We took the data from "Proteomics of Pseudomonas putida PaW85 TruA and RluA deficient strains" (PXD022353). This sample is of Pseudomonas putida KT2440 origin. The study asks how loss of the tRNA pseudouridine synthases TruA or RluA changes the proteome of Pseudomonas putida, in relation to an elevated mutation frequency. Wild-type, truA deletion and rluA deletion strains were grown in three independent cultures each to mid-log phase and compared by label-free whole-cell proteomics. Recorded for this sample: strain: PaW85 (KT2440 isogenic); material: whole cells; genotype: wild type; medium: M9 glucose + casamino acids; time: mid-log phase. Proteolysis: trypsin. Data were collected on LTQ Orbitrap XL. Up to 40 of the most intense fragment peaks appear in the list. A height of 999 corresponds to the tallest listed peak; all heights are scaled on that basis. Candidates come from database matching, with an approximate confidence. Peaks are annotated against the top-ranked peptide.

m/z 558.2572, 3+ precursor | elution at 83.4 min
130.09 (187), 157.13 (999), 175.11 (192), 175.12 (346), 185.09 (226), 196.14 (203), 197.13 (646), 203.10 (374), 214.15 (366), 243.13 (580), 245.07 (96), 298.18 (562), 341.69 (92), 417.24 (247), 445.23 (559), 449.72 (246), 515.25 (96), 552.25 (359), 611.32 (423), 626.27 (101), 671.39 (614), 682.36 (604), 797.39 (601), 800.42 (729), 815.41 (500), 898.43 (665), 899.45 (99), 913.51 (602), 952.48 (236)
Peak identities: 175.12 is y1, 417.24 is y3, 611.32 is y5, 682.36 is y6, 341.69 is y6^2, 797.39 is y7, 898.43 is y8, 449.72 is y8^2, 515.25 is y9^2, 626.27 is b6-18, 214.15 is a2, 552.25 is precursor-18^3
Match: QLASEDMTDAGHIER, possible, 45% or QLASDEMTDAGHIER, possible, 45%
Another sequence also explains some of the peaks.
Precursor neutral mass: 1671.750 Da